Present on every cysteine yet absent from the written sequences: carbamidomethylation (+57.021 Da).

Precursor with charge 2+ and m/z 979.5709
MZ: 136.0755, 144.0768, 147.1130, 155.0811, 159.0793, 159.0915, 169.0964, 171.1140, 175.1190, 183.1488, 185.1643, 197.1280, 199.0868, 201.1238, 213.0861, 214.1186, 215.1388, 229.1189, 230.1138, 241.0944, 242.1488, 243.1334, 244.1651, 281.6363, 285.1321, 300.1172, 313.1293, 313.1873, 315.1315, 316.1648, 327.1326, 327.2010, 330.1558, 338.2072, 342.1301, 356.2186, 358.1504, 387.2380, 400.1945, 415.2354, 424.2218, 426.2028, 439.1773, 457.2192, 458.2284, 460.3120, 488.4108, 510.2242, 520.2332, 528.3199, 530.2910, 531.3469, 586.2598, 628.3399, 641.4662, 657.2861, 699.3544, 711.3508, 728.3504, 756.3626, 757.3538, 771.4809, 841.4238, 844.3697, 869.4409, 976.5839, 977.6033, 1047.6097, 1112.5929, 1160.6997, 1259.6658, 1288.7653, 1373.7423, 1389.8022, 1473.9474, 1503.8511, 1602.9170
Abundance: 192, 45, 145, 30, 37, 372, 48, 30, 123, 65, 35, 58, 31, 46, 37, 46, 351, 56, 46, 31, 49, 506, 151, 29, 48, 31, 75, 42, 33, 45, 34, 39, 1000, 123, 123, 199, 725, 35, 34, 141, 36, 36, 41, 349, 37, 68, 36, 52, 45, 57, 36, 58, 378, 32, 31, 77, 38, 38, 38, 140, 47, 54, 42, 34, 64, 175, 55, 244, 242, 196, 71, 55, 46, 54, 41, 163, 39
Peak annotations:
147.1130 y1
460.3120 y4
531.3469 y5
976.5839 y9
1047.6097 y10
1160.6997 y11
1288.7653 y12
1389.8022 y13
1503.8511 y14
1602.9170 y15
243.1334 b2
356.2186 b3
338.2072 b3-H2O
215.1388 a2
313.1873 int QLA
327.2010 int IVN
Best match: EIIVNTQLAANFLASLLK
Reliability: 0.99
Also possible: none
Modifications: none
Calculated mass: 1957.1248 Da
Matched intensity: 29%
Cleavages seen: 11 of 17
From protein: Ribosomal protein (PTTT1_LOCUS25626, A0A8J9X2Z5)
Residues whose order the peaks leave open: E1-I2, A10-L13, S15-L17

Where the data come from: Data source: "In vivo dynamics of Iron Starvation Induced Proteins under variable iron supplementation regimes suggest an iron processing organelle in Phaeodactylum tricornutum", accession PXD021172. The sample analysed here came from Phaeodactylum tricornutum. Sample details: material: cells. The protease here was trypsin. Measured on Q Exactive Plus.